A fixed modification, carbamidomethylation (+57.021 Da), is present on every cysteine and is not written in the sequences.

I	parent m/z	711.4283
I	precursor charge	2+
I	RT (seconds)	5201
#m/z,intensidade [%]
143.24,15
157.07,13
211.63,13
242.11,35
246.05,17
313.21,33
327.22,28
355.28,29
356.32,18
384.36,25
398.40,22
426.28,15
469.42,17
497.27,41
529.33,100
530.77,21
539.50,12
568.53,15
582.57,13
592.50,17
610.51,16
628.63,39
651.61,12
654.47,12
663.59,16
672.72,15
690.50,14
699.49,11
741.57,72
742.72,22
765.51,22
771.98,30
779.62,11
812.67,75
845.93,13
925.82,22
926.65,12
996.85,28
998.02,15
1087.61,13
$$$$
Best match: LAGLAALALVPGEAR
How sure: very strong, 99%
Modified residues: none | Elemental formula: C64H112N18O18 | Calculated mass: 1420.8402 Da | Precursor mass error: +1.3 ppm | Intensity explained: 67% | Backbone bonds with an ion: 9 of 14 | Taxon: Methylorubrum extorquens | Residues the ladder does not order: L1-G3, P11-E13, A14-R15
Labelled peaks: y2 at 246.05, y5 at 529.33, y6 at 628.63, y7 at 741.57, y8 at 812.67, y9 at 925.82, y10 at 996.85, b3 at 242.11, b4 at 355.28, b5 at 426.28, b6 at 497.27, b7 at 610.51, b7-H2O at 592.50, b8-H2O at 663.59, a4 at 327.22, a5 at 398.40, a6 at 469.42, a2 or y1-H2O at 157.07, y7 13C at 742.72, y9 13C at 926.65, y10 13C at 998.02

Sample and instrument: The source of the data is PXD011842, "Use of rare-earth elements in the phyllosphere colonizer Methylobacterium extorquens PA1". The biological material was derived from Methylorubrum extorquens PA1. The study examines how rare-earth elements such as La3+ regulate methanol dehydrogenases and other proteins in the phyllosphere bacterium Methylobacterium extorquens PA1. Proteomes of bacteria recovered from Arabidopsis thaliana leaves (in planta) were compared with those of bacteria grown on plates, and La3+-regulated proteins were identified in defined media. Conditions of this sample: strain: PA1; material: bacterial cells. Proteins were proteolysed with trypsin. The mass spectrometer used was Orbitrap Fusion, with HCD as the fragmentation method. Fragment m/z values are accurate only to about 0.5.